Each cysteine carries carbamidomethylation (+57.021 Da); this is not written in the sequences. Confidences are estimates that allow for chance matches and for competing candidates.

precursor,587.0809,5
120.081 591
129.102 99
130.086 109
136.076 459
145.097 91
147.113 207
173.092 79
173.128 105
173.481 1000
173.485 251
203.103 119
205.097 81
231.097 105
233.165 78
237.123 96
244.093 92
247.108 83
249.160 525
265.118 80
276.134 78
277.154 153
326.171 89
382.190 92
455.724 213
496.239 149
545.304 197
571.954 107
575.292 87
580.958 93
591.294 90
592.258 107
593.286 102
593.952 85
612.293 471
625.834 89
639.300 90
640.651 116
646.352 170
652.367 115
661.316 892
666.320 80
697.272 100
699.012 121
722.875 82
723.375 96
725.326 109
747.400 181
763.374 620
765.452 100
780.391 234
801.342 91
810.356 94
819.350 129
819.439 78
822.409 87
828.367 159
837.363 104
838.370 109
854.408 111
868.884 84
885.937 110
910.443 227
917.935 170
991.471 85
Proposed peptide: YITEDQSLFGAM(ox)DGHGPHGHLVSGYVK (90%)
Mods: oxidation on M12 | Monoisotopic mass: 2930.3657 Da | Precursor error: +0.8 ppm | Backbone bonds with an ion: 11 of 26 | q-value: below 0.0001 | Source protein: PPM-type phosphatase domain-containing protein (CHLRE_01g030200v5, A8HQG8) | Protein positions: 173-199 | Measured neutral mass: 2930.368 Da
Annotation: 120.08 is immonium F, 129.10 is y1-18, 130.09 is y1-17, 136.08 is immonium Y, 147.11 is y1, 203.10 is int. TE-28, 205.10 is int. FG, 231.10 is int. TE, 244.09 is int. DQ, 249.16 is a2, 276.13 is int. FGA, 277.15 is b2, 593.29 is y17^3, 612.29 is y18^3, 625.83 is y12^2, 652.37 is y6, 661.32 is y19^3, 699.01 is y20^3, 722.88 is y14^2, 723.38 is y14^2+i, 765.45 is y7, 780.39 is y15^2, 819.35 is b7-18, 837.36 is b7, 838.37 is b7+i, 885.94 is y18-64^2, 917.94 is y18^2, 991.47 is y19^2

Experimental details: In terms of species, the sample is from Chlamydomonas reinhardtii. Experimental condition: material: soluble secretome of mating gametes; extract: SDS-PAGE gel slice, tryptic digest. Proteins were cut into peptides with trypsin. Mass spectrometer: Orbitrap Fusion. Fragmentation method: HCD.